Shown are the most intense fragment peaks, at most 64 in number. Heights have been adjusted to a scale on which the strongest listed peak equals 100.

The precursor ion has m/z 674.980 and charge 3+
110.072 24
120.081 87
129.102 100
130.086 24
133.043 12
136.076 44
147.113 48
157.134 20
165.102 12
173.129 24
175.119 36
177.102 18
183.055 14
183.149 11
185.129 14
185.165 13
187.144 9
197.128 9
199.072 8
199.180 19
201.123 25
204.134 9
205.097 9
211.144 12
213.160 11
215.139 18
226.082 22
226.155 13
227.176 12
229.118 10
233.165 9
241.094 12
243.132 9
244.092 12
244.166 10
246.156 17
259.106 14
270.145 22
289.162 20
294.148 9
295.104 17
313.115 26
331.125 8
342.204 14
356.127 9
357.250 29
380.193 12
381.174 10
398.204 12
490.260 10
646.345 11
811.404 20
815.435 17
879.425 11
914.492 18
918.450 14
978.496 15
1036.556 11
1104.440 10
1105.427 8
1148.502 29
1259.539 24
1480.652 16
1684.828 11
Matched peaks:
m/z 147.113: y1 +K
m/z 357.250: y3 +PL
m/z 918.450: y7
m/z 1148.502: y9 +N(deam)D
m/z 1480.652: y12 +GFQ
m/z 244.092: b2 +EN
m/z 331.125: b3 +S
m/z 129.102: y1-H2O
m/z 130.086: y1-NH3
m/z 1259.539: y10-NH3
m/z 226.082: b2-H2O
m/z 313.115: b3-H2O
m/z 110.072: H immonium
m/z 120.081: F immonium
m/z 133.043: C(cam) immonium
m/z 136.076: Y immonium
Best hit: ENSLVGFQN(deam)DHC(cam)YTPLK
Probability correct: 85%
Runners-up: anything else (15%)
Modifications: deamidation on N9 and carbamidomethylation on C12; Theoretical neutral mass: 2021.9153 Da; Cleavages seen: 7 of 16; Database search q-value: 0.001; Neutral mass: 2021.918 Da; Order not fixed by the main ion series: E1-N2, L4-V5, G6-Q8, N9-D10, H11-T14, P15-L16

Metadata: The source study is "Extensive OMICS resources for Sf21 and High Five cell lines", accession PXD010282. Organisms in this study: Spodoptera frugiperda and Trichoplusia ni. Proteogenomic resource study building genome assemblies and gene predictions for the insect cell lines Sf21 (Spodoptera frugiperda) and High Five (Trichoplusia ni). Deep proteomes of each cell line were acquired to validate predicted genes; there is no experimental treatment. The sample: strain: Sf21; material: cells; extract: tryptic peptides, high pH reversed-phase prefractionated; method: MaxQuant Andromeda peak list, HCD FTMS. Peptides were generated by digestion with trypsin. Fragment peaks have been charge-reduced to 1+ wherever their charge could be determined.